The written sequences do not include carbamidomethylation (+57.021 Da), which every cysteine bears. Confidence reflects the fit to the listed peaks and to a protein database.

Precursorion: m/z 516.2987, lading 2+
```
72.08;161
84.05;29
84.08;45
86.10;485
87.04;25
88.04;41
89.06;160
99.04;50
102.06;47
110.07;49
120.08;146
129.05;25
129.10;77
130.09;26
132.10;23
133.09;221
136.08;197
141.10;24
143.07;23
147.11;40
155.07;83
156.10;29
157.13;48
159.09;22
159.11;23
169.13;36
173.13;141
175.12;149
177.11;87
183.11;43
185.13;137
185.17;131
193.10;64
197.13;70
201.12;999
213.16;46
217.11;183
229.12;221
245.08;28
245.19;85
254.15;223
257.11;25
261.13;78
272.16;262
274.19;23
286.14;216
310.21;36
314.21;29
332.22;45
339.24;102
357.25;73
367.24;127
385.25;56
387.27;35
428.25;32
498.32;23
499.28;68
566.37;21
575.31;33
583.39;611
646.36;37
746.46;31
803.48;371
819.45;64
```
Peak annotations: y1 +R at 175.12, y2 +V at 274.19, y3 +I at 387.27, y5 +PV at 583.39, y6 +Y at 746.46, y7 +G at 803.48, b2 +DI at 229.12, b3 +G at 286.14, y5-NH3 at 566.37, a1 at 88.04, a2 at 201.12, internal-PV-CO at 169.13, internal-VI-CO at 185.17, internal-PV at 197.13, internal-VI at 213.16, internal-PVI at 310.21, immonium V at 72.08, immonium L/I at 86.10, immonium Y at 136.08
Peptide call: DIGYPVIVR
Assignment confidence: firm
Also possible: none close
Mods: none | Elemental formula: C48H78N12O13 | Theoretical neutral mass: 1030.5811 Da | Intensity explained: 54% | Backbone bonds with an ion: 6 of 8 | Protein: Pyrimidine-specific carbamoyl phosphate synthase-aspartate carbamoyl transferase (SMACR_00930, A0A8S8ZWV7) | Species: Sordaria macrospora | Precursor neutral mass: 1030.583 Da | Residues whose order the peaks leave open: D1-I2, P5-V6

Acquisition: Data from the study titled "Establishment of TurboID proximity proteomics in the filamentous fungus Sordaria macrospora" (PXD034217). Organism(s): Sordaria macrospora. Experimental condition: material: mycelium; medium: Sordaria Westergaard's medium with 50 nM biotin and 40 mg/L arginine; time: 4 days growth; treatment: biotin boost 10 µM, 30 min; extract: biotin affinity purification (Strep-Tactin). Protein cleavage by trypsin. Instrument of acquisition: Q Exactive HF. Multiply charged fragments may be listed at their singly charged m/z, since the data were charge-deconvoluted.